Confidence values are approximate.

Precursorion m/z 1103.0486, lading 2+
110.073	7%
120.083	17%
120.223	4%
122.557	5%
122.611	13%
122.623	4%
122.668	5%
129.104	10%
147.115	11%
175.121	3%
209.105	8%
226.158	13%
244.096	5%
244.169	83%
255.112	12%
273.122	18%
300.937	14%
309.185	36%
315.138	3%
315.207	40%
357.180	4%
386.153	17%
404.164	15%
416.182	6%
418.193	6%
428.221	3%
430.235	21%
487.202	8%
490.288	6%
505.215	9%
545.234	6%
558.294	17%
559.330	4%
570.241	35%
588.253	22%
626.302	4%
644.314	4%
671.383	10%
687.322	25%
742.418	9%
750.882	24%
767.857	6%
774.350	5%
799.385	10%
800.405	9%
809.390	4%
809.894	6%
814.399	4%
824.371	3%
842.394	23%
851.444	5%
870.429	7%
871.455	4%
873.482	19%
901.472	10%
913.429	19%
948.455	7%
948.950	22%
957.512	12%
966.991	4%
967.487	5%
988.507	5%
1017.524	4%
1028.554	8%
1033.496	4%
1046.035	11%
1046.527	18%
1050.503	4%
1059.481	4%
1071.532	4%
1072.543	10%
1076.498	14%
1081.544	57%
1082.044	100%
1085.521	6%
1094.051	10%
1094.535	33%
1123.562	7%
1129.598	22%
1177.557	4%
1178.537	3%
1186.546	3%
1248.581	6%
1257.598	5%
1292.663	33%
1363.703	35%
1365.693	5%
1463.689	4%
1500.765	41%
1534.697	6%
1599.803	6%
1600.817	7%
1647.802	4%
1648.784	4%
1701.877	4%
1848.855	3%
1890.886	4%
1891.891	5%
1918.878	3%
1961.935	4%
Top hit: (carb)-AGTMTTVHAYTASQALQDAPK - 0.80
Observed mass: 2204.083 Da
Peak assignments:
110.073: immonium H
129.104: y1-H2O
147.115: y1
209.105: internal HA
226.158: y2-H2O
244.096: internal QD
244.169: y2
255.112: b3-H2O
273.122: b3
315.207: y3
357.180: internal LQD
386.153: b4-H2O
404.164: b4
428.221: internal ALQD
430.235: y4
487.202: b5-H2O
505.215: b5
558.294: y5
588.253: b6-H2O
671.383: y6
687.322: b7-H2O
742.418: y7
750.882: y14++
767.857: b15++
814.399: a8
842.394: b8
901.472: y17++
913.429: b9
957.512: y9
966.991: y18++
967.487: y18++ isotope
1017.524: y19++
1028.554: y10
1046.035: y20++
1076.498: b10
1094.051: p-H2O++
1094.535: p-NH3++
1129.598: y11
1177.557: b11
1248.581: b12
1292.663: y12
1363.703: y13
1463.689: b14
1500.765: y14
1647.802: b16
1890.886: b18
1891.891: b18 isotope
1961.935: b19

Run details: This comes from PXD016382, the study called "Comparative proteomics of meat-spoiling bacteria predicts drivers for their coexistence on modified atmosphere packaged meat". Sample details: material: bacterial cells; medium: meat simulation medium; time: exponential growth phase. The sample was digested using trypsin. Acquisition details: instrument Q Exactive HF-X, fragmentation HCD.